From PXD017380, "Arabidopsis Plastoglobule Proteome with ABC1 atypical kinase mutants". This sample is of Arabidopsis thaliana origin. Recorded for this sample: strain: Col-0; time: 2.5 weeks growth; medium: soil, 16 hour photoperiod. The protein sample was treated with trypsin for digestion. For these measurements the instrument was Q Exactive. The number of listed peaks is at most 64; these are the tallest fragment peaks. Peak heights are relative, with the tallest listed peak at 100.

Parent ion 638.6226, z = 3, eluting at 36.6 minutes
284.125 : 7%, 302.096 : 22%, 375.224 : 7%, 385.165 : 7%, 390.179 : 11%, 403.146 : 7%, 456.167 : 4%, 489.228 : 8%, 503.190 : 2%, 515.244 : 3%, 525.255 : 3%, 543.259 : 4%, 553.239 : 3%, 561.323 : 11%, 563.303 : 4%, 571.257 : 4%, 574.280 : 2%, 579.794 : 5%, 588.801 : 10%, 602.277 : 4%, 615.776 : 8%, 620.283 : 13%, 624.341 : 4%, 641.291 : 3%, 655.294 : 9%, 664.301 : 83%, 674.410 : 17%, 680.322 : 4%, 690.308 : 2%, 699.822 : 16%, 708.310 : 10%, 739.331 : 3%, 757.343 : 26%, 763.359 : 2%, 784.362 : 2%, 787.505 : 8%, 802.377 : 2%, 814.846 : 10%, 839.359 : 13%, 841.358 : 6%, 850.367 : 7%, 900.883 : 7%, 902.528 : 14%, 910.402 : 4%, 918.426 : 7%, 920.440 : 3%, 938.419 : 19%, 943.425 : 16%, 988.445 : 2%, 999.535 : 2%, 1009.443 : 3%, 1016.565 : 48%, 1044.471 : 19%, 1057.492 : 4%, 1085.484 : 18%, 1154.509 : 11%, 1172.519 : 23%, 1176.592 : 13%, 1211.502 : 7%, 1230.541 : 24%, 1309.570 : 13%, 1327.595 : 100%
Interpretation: ITADDAPGETWHMVFSH
Probability correct: 99%
PTMs: none
Chemical formula: C85H120N22O27S
Calculated monoisotopic mass: 1912.8414 Da
Bonds covered: 11 of 16
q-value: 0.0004
Labelled peaks: 1327.595 y11; 664.301 y11^2+; 757.343 y6; 1230.541 y10; 1044.471 y8; 699.822 y12^2+; 943.425 y7; 1309.570 y11-H2O; 620.283 y5; 390.179 y3; 708.310 internal PGETWH; 814.846 y14^2+; 655.294 y11-H2O^2+; 615.776 y10^2+; 850.367 y15^2+; 403.146 internal TADD; 284.125 internal DAP; 900.883 y16^2+; 841.358 y15-H2O^2+; 571.257 internal PGETW; 602.277 y5-H2O; 515.244 internal HMVF; 739.331 y6-H2O